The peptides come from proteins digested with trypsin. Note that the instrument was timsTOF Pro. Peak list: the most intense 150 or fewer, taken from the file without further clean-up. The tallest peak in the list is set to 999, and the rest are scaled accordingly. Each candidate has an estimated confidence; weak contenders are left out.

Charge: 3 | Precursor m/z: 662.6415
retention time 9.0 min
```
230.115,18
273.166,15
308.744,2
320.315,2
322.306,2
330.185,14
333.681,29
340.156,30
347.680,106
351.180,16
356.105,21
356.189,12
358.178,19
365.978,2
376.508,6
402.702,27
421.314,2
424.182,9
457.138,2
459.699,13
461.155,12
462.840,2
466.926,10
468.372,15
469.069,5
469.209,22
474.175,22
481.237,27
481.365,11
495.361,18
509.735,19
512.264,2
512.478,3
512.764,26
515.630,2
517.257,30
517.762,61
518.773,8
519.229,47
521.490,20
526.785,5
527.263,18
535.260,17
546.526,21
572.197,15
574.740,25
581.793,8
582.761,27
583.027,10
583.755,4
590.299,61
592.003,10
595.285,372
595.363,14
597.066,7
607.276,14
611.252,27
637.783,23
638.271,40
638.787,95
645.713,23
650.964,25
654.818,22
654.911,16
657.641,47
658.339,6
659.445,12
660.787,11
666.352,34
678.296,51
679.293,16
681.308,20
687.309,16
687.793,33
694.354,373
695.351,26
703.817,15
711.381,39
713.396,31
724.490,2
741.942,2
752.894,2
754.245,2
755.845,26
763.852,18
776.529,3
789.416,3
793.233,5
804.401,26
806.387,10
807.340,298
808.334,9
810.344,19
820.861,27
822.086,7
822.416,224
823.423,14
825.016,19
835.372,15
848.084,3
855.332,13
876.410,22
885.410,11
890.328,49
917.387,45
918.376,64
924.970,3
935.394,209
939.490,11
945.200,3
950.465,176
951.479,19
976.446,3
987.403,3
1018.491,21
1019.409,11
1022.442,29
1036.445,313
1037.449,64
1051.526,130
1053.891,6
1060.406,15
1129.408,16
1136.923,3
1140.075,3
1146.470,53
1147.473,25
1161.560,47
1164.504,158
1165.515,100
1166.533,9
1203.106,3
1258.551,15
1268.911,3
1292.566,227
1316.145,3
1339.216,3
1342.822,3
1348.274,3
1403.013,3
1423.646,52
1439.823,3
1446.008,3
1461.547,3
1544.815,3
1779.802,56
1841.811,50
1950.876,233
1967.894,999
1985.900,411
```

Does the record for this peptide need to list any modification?
No reportable modification.

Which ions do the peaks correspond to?
p at 1985.90; b6 at 694.35; b5 at 595.29; y9 at 1036.45; y7 at 807.34; y11 at 1292.57; b7 at 822.42; y8 at 935.39; b8 at 950.47; y10 at 1164.50; b9 at 1051.53; b6^2 at 347.68; y10 13C at 1165.52; y8-17 at 918.38; y9 13C at 1037.45; b10^2 at 590.30; b12 at 1423.65; y6 at 678.30; b10-18 at 1161.56; y8-18 at 917.39; y11-17^2 at 638.27; b9-18^2 at 517.26; y10^2 at 582.76; b7-18^2 at 402.70; b4 at 481.24; b6 13C at 695.35; b7-18 at 804.40; y11-18^2 at 637.78; b11^2 at 654.82; int QT at 230.12; y6 13C at 679.29; y12-18^2 at 687.31; b12-17^2 at 703.82; b7 13C at 823.42; int EDTD at 461.16; y9-17 at 1019.41

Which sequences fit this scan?
1. HTELNVQQTQEDTDEAK (99%)

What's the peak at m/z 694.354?
m/z 694.354 is due to b6, that is, the first 6 residues (HTELNV), charge 1+.

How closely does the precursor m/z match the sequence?
Referenced to the computed m/z of 662.6397, the error is +2.7 ppm.